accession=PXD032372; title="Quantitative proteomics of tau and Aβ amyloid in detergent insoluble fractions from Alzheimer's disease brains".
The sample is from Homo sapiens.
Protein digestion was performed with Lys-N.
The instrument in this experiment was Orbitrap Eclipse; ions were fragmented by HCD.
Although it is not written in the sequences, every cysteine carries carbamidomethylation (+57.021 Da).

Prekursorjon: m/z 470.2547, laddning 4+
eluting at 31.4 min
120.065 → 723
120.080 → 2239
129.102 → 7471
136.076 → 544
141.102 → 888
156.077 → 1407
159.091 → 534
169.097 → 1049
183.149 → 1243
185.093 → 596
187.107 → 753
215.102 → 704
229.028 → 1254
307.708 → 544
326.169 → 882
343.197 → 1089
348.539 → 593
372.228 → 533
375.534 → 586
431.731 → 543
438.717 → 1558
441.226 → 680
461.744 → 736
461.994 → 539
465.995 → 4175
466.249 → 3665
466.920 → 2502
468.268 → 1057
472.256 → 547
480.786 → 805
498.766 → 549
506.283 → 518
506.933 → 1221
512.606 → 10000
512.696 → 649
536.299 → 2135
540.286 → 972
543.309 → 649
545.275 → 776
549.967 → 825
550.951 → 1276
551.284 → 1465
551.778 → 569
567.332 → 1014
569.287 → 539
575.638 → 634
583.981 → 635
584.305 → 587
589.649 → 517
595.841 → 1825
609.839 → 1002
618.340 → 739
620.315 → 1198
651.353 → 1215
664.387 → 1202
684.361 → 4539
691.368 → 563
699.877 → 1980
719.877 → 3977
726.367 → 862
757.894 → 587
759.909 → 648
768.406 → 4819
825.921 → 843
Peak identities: y1 at 156.08, y3 at 441.23, y4 at 540.29, y5 at 726.37, y8+++ at 375.53, y9++ at 620.32, y10++ at 684.36, y11++ at 719.88, y12++ at 768.41, y12+++ at 512.61, y13++ at 825.92, y13+++ at 550.95, b3 at 343.20, b3-NH3 at 326.17, precursor-NH3++++ at 466.00, PA-CO internal at 141.10, PA internal at 169.10, VD-CO internal at 187.11, VD internal at 215.10, imm W at 159.09, precursor-NH3++++ 13C at 466.25, y13+++ 13C at 551.28
Match: KVDPAKDRELWVREH
Conf.: 0.99
Chemical formula: C83H132N26O24; Calculated mass: 1876.9908 Da; Bonds covered: 10 of 14; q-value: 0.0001; Source protein: Growth arrest-specific protein 7 (GAS7, O60861); Species: Homo sapiens; Residues whose order the peaks leave open: K1-V2, R8-L10, R13-E14